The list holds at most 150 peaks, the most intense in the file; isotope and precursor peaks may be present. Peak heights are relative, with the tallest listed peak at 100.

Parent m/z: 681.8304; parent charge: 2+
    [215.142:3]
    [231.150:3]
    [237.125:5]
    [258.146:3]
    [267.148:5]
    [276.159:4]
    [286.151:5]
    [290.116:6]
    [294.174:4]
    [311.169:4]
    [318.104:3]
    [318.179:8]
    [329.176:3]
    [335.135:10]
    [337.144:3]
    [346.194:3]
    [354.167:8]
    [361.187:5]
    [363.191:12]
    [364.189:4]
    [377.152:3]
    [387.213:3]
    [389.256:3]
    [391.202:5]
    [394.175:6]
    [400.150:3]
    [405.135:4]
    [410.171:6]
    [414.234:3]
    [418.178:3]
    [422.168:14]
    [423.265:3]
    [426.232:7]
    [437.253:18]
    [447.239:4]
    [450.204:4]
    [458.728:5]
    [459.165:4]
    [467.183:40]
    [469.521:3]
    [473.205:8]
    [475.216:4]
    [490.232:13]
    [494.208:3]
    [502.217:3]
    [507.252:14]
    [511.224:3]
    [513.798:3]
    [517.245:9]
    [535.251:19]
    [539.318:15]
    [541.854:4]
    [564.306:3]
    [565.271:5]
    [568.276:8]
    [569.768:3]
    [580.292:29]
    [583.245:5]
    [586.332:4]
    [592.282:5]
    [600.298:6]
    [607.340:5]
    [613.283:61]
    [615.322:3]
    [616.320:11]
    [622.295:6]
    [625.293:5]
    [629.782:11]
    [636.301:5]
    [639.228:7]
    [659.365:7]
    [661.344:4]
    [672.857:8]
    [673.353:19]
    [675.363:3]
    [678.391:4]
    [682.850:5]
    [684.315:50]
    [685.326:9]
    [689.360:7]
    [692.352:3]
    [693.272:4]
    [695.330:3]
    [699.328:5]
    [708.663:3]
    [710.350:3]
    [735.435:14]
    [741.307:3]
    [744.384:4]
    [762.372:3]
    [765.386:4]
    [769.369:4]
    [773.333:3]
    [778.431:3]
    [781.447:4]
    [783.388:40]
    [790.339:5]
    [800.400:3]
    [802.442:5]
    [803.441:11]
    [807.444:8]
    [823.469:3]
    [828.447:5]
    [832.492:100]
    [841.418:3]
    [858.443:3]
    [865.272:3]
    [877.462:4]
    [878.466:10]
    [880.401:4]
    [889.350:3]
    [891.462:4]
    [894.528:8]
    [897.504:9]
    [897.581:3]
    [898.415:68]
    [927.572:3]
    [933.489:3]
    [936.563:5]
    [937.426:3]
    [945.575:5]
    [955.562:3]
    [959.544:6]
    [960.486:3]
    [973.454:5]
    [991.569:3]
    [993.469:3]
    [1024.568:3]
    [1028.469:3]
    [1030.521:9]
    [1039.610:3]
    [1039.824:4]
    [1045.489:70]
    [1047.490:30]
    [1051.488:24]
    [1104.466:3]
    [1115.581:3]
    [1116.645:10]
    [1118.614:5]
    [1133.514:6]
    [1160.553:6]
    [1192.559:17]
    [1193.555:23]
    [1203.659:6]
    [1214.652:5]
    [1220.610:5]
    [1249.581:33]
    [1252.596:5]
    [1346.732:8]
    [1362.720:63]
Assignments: 276.159 y2+, 363.191 y3+, 613.283 y5+, 684.315 y6+, 783.388 y7+, 898.415 y8+, 1045.489 y9+, 1192.559 y10+, 1249.581 y11+, 625.293 y11++, 318.179 b3+, 258.146 y2-H2O+, 765.386 y7-H2O+, 880.401 y8-H2O+, 1028.469 y9-NH3+, 447.239 b4-H2O+, 661.344 b6-H2O+, 410.171 internal FFD, 467.183 internal SYSE, 1193.555 y10+ isotope
Best match: IGFFDVASYSEK
Est. probability: 0.99
PTMs: none
Calculated mass: 1361.6503 Da
Explained intensity: 33%
Bonds covered: 9 of 11
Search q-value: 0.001
Protein: Hypothetical lipoprotein (Fjoh_1435, A5FK08)
Location: 297-308
Organism: Flavobacterium johnsoniae
Observed mass: 1361.646 Da

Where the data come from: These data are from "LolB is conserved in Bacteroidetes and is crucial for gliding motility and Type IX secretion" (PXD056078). Sample source (organism): Flavobacterium johnsoniae. Proteins were subjected to digestion with trypsin. What were the spectra measured on? timsTOF Pro.